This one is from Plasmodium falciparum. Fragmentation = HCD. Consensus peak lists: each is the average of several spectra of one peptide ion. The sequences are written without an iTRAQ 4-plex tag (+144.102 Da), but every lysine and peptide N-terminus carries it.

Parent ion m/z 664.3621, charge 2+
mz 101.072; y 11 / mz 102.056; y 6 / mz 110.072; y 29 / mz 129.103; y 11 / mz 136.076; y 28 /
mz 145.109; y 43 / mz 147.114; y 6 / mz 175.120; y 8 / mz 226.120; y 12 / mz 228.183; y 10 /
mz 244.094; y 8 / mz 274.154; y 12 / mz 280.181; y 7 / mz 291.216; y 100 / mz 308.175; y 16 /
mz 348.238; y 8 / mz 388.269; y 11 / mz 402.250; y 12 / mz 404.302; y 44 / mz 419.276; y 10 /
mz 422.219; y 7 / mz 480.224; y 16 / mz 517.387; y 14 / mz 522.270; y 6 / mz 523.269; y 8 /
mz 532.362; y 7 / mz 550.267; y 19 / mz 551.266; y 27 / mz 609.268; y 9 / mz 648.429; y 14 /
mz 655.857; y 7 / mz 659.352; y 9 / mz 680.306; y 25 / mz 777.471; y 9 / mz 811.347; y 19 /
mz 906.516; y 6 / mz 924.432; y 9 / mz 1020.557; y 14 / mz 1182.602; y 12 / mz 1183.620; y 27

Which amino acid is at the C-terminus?
Lysine, symbol K.

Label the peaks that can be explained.
291.22 y1 +K | 404.30 y2 +L | 517.39 y3 +I | 648.43 y4 +M | 777.47 y5 +E | 906.52 y6 +E | 1020.56 y7 +N | 308.18 b1 +Y | 422.22 b2 +N | 551.27 b3 +E | 680.31 b4 +E | 811.35 b5 +M | 924.43 b6 +I | 280.18 a1 | 523.27 a3 | 655.86 prec-NH3^2 | 244.09 internal NE | 102.06 immonium E | 136.08 immonium Y | 145.11 intact tag

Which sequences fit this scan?
YNEEMILK, 99%

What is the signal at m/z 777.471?
The identity of the m/z 777.471 peak is y5: the last 5 residues (EMILK), charge 1+.

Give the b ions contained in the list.
b1, b2, b3, b4, b5 and b6.

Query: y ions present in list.
y1, y2, y3, y4, y5, y6 and y7.